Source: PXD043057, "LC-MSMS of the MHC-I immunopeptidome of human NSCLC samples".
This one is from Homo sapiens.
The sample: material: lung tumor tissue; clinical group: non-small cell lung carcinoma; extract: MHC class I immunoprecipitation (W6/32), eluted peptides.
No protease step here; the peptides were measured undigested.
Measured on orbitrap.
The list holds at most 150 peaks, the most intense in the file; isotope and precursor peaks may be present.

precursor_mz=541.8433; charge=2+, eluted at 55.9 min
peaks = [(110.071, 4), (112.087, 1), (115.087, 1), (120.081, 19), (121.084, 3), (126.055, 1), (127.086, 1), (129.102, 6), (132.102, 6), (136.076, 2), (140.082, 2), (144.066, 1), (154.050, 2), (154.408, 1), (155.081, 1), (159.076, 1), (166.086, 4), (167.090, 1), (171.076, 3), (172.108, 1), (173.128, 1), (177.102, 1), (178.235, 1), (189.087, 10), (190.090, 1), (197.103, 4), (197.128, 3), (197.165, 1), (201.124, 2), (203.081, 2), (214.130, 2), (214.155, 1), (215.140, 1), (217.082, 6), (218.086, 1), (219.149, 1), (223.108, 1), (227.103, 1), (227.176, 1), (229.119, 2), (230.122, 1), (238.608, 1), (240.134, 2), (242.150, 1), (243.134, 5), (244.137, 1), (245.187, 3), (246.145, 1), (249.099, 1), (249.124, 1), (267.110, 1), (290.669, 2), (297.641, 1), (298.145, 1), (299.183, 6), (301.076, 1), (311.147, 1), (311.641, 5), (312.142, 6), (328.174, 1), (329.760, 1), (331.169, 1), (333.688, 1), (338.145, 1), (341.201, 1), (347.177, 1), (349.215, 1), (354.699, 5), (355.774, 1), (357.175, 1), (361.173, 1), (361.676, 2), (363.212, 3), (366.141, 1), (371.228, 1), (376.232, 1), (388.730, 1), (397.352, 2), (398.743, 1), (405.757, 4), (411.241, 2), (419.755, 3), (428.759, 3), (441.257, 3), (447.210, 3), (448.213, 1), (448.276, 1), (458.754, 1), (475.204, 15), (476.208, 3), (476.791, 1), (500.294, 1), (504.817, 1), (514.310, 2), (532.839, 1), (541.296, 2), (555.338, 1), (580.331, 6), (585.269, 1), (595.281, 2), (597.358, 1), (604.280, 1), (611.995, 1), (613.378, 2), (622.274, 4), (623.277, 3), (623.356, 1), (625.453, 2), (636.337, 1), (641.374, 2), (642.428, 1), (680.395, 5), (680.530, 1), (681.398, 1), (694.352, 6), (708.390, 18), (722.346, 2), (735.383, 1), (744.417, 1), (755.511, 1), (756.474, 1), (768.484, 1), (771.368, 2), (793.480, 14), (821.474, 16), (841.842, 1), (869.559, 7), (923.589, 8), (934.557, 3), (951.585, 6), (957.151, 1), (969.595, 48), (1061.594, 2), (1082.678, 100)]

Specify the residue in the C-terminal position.
Leucine or isoleucine, i.e. L/I.

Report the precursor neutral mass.
1081.672 Da, which is the difference m/z − 1.00728 multiplied by 2.

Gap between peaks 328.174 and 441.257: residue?
Measured gap 113.083 versus residue mass 113.084: a match to leucine or isoleucine (L/I).

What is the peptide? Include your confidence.
GRNLRQLLL
Probability: 0.99

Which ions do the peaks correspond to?
m/z 112.087: Imm-R-NH3
m/z 132.102: y1+
m/z 197.103: b2-NH3+
m/z 214.130: b2+
m/z 227.176: y2-H2O+
m/z 245.187: y2+
m/z 290.669: b5-NH3++
m/z 299.183: b5++
m/z 311.147: b3-NH3+
m/z 328.174: b3+
m/z 354.699: b6-NH3++
m/z 363.212: b6++
m/z 411.241: b7-NH3++
m/z 419.755: b7++
m/z 441.257: b4+
m/z 504.817: y8-NH3++
m/z 532.839: precursor-H2O++
m/z 580.331: b5-NH3+
m/z 597.358: b5+
m/z 642.428: y5+
m/z 708.390: b6-NH3+
m/z 755.511: y6+
m/z 821.474: b7-NH3+
m/z 869.559: y7+
m/z 923.589: a8+
m/z 934.557: b8-NH3+
m/z 951.585: b8+
m/z 1082.678: precursor+